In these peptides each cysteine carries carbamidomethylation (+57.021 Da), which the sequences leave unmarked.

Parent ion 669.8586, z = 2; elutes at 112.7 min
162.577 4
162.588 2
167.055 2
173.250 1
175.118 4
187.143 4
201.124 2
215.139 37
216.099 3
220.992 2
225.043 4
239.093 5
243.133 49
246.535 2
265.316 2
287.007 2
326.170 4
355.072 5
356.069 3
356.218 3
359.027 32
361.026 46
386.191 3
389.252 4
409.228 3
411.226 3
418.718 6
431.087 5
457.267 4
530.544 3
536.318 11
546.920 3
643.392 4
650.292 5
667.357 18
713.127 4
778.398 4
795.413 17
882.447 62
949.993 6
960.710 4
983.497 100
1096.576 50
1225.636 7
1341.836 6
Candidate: IEITSQMFTLR
Posterior probability: 0.99
Not ruled out: none in contention
PTMs: none
Elemental formula: C59H99N15O18S
Error: +1.0 ppm
Share of listed intensity explained: 68%
Bonds covered: 9 of 10
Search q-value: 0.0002
Precursor neutral mass: 1337.703 Da
Peak annotations: y1 at 175.118, a2 at 215.139, internal SQ at 216.099, b2 at 243.133, b3 at 356.218, y3 at 389.252, b4 at 457.267, y4 at 536.318, y5 at 667.357, y6-NH3 at 778.398, y6 at 795.413, y7 at 882.447, y8 at 983.497, y9 at 1096.576, y10 at 1225.636

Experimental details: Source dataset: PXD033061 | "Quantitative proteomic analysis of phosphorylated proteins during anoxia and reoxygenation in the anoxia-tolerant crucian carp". Organism(s): Carassius carassius. Conditions of this sample: material: brain; extract: phosphopeptides (TiO2 enrichment). The peptides result from digestion with trypsin. Instrument for these spectra: Q Exactive.